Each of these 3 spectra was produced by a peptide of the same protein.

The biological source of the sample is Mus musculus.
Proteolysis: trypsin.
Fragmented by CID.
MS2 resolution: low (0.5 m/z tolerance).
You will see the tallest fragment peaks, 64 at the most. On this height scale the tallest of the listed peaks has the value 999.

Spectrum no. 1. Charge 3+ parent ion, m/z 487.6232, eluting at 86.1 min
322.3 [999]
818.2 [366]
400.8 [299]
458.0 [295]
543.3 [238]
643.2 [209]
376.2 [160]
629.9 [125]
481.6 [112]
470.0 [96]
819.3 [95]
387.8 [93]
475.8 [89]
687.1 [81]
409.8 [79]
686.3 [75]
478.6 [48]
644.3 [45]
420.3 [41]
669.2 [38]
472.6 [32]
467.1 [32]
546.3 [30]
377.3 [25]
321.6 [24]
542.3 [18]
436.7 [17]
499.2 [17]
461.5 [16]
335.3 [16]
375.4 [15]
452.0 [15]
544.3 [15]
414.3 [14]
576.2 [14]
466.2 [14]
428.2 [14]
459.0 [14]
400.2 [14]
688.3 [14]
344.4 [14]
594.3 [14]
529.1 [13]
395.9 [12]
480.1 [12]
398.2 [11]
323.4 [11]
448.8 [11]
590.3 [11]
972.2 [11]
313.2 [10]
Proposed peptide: [TMT6plex]-ENLTMPGLK[TMT6plex]
Confidence in the match: 99%
Other contenders: n/a
Fragment annotation:
322.3 → y4++
376.2 → y1
377.3 → y1 iso1
387.8 → y5++
400.8 → b5-H2O++
409.8 → b5++
458.0 → b6++
481.6 → precursor-H2O+++
543.3 → b8++
546.3 → y3
643.2 → y4
644.3 → y4 iso1
669.2 → b4-H2O
687.1 → b4
688.3 → b4 iso1
818.2 → b5
819.3 → b5 iso1

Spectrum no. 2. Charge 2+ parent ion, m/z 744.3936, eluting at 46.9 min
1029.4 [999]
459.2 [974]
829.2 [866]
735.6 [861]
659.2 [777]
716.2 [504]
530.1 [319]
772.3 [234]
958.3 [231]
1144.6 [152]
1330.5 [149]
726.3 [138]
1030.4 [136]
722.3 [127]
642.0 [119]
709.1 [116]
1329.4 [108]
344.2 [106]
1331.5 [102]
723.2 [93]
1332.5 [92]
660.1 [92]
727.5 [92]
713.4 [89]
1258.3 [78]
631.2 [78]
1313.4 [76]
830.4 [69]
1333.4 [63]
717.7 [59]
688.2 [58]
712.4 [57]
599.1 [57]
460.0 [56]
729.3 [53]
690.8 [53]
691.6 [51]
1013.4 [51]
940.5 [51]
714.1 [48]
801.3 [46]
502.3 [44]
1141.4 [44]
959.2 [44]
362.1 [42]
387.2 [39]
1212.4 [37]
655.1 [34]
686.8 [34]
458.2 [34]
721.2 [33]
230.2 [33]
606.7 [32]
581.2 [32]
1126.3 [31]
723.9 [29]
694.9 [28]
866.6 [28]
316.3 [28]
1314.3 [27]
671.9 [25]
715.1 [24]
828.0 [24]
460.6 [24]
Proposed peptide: [TMT6plex]-NDAWLPSQATR
Confidence in the match: 99%
Other contenders: n/a
Fragment annotation:
316.3 → a1
344.2 → b1
458.2 → y4-NH3
459.2 → b2
502.3 → a3
530.1 → b3
659.2 → y6
660.1 → y6 iso1
688.2 → a4
716.2 → b4
735.6 → precursor-H2O++
772.3 → y7
829.2 → b5
830.4 → b5 iso1
940.5 → y8-H2O
958.3 → y8
959.2 → y8 iso1
1013.4 → b7
1029.4 → y9
1030.4 → y9 iso1
1126.3 → y10-H2O
1141.4 → b8
1144.6 → y10
1212.4 → b9
1313.4 → b10
1314.3 → b10 iso1

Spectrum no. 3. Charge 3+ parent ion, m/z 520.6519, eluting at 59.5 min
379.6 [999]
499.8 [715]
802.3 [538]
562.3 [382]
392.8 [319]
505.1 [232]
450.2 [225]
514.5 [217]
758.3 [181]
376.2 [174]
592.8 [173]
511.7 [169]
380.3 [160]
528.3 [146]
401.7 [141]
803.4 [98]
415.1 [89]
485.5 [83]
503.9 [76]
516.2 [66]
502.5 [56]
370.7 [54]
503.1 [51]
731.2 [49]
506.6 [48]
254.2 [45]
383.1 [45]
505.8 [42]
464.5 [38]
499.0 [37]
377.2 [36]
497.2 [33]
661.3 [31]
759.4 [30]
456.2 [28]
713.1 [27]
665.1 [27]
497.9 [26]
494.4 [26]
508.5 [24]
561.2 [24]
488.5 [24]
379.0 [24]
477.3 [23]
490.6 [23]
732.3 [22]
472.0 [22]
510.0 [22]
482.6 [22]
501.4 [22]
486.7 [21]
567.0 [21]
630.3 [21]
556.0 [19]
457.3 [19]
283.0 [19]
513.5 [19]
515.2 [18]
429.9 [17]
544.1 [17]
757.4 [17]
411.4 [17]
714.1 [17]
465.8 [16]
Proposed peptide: [TMT6plex]-LSSLTAPVGEK[TMT6plex]
Confidence in the match: 99%
Other contenders: n/a
Fragment annotation:
376.2 → y1
377.2 → y1 iso1
379.6 → y5++
392.8 → b6-H2O++
401.7 → b6++
415.1 → y6++
450.2 → b7++
499.8 → b8++
505.1 → y2
514.5 → precursor-H2O+++
528.3 → b9++
562.3 → y3
592.8 → b10++
630.3 → b4
661.3 → y4
731.2 → b5
732.3 → b5 iso1
758.3 → y5
759.4 → y5 iso1
802.3 → b6
803.4 → b6 iso1

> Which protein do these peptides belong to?
Trafficking protein particle complex subunit 12 (Trappc12, Q8K2L8).

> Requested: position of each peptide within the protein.
LSSLTAPVGEK (298-308), NDAWLPSQATR (369-379), ENLTMPGLK (398-406).

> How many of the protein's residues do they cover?
Sequence coverage: 31/797 residues, 4%.